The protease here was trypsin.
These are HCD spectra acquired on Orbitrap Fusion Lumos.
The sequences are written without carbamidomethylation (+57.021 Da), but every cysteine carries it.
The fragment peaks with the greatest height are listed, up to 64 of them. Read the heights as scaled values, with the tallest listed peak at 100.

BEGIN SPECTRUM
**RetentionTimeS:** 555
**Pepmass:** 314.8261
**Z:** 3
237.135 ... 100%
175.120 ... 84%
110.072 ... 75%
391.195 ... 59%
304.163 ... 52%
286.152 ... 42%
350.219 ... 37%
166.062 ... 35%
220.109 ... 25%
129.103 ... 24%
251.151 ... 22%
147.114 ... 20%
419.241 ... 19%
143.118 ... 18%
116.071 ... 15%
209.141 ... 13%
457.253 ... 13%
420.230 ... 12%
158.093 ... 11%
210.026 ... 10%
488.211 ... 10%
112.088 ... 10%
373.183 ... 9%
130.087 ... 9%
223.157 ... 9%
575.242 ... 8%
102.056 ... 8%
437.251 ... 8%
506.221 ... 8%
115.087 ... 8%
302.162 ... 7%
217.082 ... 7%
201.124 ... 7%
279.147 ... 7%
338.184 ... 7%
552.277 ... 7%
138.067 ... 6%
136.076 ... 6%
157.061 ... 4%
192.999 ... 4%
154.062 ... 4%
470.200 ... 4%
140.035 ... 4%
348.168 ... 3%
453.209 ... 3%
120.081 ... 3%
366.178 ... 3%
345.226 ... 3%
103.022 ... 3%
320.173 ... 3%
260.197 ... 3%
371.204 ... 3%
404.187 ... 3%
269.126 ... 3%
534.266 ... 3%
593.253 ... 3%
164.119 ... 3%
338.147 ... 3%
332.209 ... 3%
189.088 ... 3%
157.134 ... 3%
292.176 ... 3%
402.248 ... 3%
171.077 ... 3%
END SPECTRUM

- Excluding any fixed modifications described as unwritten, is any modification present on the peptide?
  No reportable modification.

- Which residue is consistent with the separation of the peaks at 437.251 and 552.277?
  A gap of 115.026 fits aspartate (D), residue mass 115.027.

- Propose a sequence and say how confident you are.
  VHLSDSER [firm]

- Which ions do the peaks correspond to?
  175.120  y1
304.163  y2
391.195  y3
506.221  y4
593.253  y5
237.135  b2
350.219  b3
437.251  b4
552.277  b5
158.093  y1-NH3
286.152  y2-H2O
373.183  y3-H2O
488.211  y4-H2O
575.242  y5-H2O
332.209  b3-H2O
419.241  b4-H2O
534.266  b5-H2O
209.141  a2
189.088  int SE-CO
201.124  int LS
217.082  int SE
223.157  int HL-CO
251.151  int HL
320.173  int HLS-H2O
338.184  int HLS
453.209  int HLSD
102.056  imm E
110.072  imm H
112.088  imm R-NH3